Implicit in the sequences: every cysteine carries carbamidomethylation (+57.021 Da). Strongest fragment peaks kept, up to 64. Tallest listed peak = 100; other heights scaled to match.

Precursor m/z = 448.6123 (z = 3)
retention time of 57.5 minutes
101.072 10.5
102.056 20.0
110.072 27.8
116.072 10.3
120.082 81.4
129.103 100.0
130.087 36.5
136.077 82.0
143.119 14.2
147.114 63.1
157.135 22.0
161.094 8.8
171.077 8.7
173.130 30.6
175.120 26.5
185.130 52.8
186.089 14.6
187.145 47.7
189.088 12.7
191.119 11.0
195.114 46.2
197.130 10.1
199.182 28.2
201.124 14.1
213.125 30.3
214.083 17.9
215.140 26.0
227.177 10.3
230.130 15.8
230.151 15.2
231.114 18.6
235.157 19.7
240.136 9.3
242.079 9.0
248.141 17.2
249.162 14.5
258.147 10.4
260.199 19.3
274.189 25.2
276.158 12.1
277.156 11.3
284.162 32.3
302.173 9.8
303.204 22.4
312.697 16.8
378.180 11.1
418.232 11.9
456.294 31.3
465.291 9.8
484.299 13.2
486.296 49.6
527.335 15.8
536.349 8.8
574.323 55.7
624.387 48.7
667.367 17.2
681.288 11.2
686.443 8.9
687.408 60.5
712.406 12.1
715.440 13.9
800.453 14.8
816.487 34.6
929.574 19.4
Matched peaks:
102.056 → E immonium
129.103 → y1-18
130.087 → y1-17
147.114 → y1
173.130 → a2
201.124 → b2
258.147 → y2-18
276.158 → y2
284.162 → b3-18
302.173 → b3
465.291 → y8^2
486.296 → y4
715.440 → y6
816.487 → y7
929.574 → y8
Top candidate: LSTLLTTKPIEK (99%)
Mods: none; Intensity explained: 29%; Cleavages seen: 8 of 11; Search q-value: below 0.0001; From protein: Uncharacterized protein (CAALFM_C405310WA, A0A1D8PMA4); Neutral mass: 1342.815 Da

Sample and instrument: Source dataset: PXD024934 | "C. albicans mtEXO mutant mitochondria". Organism of origin: Candida albicans. Conditions of this sample: material: isolated mitochondria; extract: FASP trypsin digest. enzyme=trypsin. Run on LTQ Orbitrap Elite, fragmented with HCD.